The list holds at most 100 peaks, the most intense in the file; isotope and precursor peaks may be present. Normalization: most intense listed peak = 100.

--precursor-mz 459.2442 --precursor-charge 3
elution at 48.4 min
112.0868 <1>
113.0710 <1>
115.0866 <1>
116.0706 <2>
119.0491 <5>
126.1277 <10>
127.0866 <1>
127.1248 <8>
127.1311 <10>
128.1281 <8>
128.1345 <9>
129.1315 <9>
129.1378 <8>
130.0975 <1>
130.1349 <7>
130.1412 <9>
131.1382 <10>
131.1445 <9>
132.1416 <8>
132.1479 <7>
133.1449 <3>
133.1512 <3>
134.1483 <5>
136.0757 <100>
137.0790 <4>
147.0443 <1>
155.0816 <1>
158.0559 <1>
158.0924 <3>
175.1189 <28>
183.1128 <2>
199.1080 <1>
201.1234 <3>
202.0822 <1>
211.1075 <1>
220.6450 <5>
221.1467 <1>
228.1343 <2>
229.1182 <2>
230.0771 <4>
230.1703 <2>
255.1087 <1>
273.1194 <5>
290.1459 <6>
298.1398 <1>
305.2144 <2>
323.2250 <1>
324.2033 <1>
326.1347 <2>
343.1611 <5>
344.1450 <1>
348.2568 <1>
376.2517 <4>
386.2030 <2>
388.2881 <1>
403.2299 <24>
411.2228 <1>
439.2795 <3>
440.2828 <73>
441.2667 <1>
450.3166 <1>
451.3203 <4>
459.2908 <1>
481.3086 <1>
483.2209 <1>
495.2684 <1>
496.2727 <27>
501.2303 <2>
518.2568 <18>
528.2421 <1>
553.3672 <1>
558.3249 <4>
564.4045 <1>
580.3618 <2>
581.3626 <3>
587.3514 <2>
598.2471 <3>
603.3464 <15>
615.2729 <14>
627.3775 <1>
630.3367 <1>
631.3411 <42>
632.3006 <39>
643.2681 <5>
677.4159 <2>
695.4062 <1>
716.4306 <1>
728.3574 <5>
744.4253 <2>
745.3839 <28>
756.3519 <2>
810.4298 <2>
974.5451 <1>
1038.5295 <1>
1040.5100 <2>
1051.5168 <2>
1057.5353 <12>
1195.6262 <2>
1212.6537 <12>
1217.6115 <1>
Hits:
- (+304.21)-YYLNDLDR, 99%
Formula: C56[13C]7H95N13[15N]2O19; Precursor error: +0.3 ppm; Share of listed intensity explained: 80%; Bond coverage: 6 of 7; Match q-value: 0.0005; Precursor neutral mass: 1374.711 Da
Annotated peaks: 112.09 -> imm R-NH3; 126.13 -> reporter ion; 127.12 -> reporter ion; 127.13 -> reporter ion; 128.13 -> reporter ion; 128.13 -> reporter ion; 129.13 -> reporter ion; 129.14 -> reporter ion; 130.13 -> reporter ion; 130.14 -> reporter ion; 131.14 -> reporter ion; 131.14 -> reporter ion; 132.14 -> reporter ion; 132.15 -> reporter ion; 133.14 -> reporter ion; 133.15 -> reporter ion; 134.15 -> reporter ion; 136.08 -> imm Y; 137.08 -> imm Y isotope; 158.09 -> y1-NH3; 175.12 -> y1; 201.12 -> internal DL-CO; 202.08 -> internal ND-CO; 228.13 -> internal LN; 229.12 -> internal DL; 230.08 -> internal ND; 273.12 -> y2-NH3; 290.15 -> y2; 305.21 -> tag ion; 343.16 -> internal LND; 344.15 -> internal DLD; 386.20 -> y3-NH3; 403.23 -> y3; 440.28 -> a1; 501.23 -> y4-NH3; 518.26 -> y4; 603.35 -> a2; 615.27 -> y5-NH3; 631.34 -> b2; 632.30 -> y5; 716.43 -> a3; 728.36 -> y6-NH3; 744.43 -> b3; 745.38 -> y6

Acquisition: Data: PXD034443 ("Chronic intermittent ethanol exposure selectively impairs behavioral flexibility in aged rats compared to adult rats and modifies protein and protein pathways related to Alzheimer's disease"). Origin (species): Rattus norvegicus. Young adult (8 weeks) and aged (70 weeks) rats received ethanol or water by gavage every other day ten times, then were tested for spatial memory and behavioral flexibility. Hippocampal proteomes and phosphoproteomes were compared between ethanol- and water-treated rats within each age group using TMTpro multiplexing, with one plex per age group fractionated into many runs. The sample: material: hippocampus; time: young adult (8 weeks old at start); tmt mix: ethanol gavage and water gavage rats; fraction: 1. Proteins were proteolysed with trypsin. Instrument: Q Exactive HF.